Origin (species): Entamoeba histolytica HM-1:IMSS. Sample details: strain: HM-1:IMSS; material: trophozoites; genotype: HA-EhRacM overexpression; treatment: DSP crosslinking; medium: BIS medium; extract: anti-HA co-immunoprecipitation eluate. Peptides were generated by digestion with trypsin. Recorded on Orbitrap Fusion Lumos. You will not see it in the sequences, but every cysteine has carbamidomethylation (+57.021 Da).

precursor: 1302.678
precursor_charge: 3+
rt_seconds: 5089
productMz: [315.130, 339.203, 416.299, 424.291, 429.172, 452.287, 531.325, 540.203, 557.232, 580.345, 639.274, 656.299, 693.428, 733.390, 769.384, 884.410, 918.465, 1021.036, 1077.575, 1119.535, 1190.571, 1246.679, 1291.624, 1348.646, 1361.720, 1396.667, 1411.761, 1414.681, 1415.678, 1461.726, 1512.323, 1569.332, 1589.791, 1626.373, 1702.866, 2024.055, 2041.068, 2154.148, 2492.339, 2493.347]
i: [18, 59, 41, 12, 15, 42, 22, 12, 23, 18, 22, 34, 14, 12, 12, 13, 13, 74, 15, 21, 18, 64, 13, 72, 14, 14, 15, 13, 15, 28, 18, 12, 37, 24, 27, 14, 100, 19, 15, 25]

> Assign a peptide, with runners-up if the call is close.
NQGEQVLDSLTTQPQLLPQIIQLGTANSGQSDDIRK
P(correct): 99%

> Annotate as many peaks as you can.
| m/z | ion |
|---|---|
| 315.13 | internal-QGE |
| 339.20 | internal-PQL |
| 416.30 | y3 |
| 429.17 | b4 |
| 452.29 | internal-PQLL |
| 531.33 | y4 |
| 540.20 | b5-NH3 |
| 557.23 | b5 |
| 580.35 | internal-PQIIQ |
| 639.27 | b6-NH3 |
| 656.30 | b6 |
| 693.43 | internal-PQIIQL |
| 733.39 | y6 |
| 769.38 | b7 |
| 884.41 | b8 |
| 918.47 | y8 |
| 1021.04 | y19++ |
| 1077.58 | y20++ |
| 1119.54 | y10 |
| 1190.57 | y11 |
| 1246.68 | y23++ |
| 1291.62 | y12 |
| 1348.65 | y13 |
| 1396.67 | b13-H2O |
| 1411.76 | y26++ |
| 1414.68 | b13 |
| 1415.68 | b13 isotope |
| 1461.73 | y14 |
| 1569.33 | y29++ |
| 1589.79 | y15 |
| 1702.87 | y16 |
| 2024.06 | y19-NH3 |
| 2041.07 | y19 |
| 2154.15 | y20 |
| 2492.34 | y23 |
| 2493.35 | y23 isotope |

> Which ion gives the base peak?
It is y19 at m/z 2041.068: the last 19 residues (PQIIQLGTANSGQSDDIRK), charge 1+.

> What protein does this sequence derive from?
HEAT repeat domain containing protein (EHI_151640, C4LSK5), residues 21 to 56.

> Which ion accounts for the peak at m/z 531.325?
m/z 531.325 is y4: the last 4 residues (DIRK), charge 1+.

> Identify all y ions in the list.
y3, y4, y6, y8, y10, y11, y12, y13, y14, y15, y16, y19, y20, y23, y26 and y29.